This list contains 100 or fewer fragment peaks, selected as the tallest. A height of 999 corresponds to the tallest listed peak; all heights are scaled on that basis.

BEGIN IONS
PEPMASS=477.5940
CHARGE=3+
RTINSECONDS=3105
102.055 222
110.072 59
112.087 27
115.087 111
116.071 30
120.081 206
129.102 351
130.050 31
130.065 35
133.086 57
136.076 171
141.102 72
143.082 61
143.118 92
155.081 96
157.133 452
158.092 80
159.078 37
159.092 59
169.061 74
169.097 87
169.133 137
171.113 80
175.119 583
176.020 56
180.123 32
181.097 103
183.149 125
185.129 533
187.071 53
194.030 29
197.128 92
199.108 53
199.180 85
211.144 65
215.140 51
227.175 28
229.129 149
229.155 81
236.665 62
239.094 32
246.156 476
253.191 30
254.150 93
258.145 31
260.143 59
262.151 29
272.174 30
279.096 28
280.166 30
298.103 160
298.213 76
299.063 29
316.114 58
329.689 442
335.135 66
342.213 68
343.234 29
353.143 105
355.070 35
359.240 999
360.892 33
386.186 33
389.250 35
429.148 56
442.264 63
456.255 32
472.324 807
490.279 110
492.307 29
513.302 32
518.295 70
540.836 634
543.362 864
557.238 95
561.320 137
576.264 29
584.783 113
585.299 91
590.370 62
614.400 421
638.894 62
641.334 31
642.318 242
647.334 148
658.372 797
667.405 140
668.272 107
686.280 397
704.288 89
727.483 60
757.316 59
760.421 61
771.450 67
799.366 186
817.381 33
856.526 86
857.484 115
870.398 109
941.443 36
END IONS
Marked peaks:
m/z 175.119: y1
m/z 246.156: y2
m/z 359.240: y3
m/z 180.123: y3(2+)
m/z 472.324: y4
m/z 236.665: y4(2+)
m/z 543.362: y5
m/z 614.400: y6
m/z 727.483: y7
m/z 856.526: y8
m/z 187.071: b2
m/z 316.114: b3
m/z 704.288: b6
m/z 817.381: b7
m/z 158.092: y1-NH3
m/z 229.129: y2-NH3
m/z 342.213: y3-NH3
m/z 169.061: b2-H2O
m/z 298.103: b3-H2O
m/z 429.148: b4-H2O
m/z 557.238: b5-H2O
m/z 686.280: b6-H2O
m/z 799.366: b7-H2O
m/z 870.398: b8-H2O
m/z 941.443: b9-H2O
m/z 102.055: a1
m/z 159.078: a2
m/z 115.087: AA-CO internal
m/z 143.082: AA internal
m/z 199.180: LI-CO internal
m/z 227.175: LI internal
m/z 258.145: KE internal
m/z 260.143: MK internal
m/z 442.264: KEIA internal
m/z 112.087: immonium R-NH3
Likeliest peptide: EGEMKEIAALIAR (prob. 0.99)
Mods: none
Calculated mass: 1429.7599 Da
Intensity explained: 47%
Cleavages seen: 10 of 12
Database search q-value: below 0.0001
Protein match: Serine hydroxymethyltransferase (glyA, Q0RDA3)
Protein positions: 379-391
Organism: Frankia alni
Neutral mass: 1429.760 Da
Probably mixed in: ALLPAMLAR, charge 2, m/z 478.29; its peaks: b2 185.129, b3 298.213, y4 490.279, y5 561.320, y6 658.372, y7 771.450

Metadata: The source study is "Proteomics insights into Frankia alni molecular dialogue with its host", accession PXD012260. The sample material stems from Frankia alni ACN14a. Sample details: strain: ACN14a. The digesting enzyme was trypsin. Note that the instrument was Q Exactive.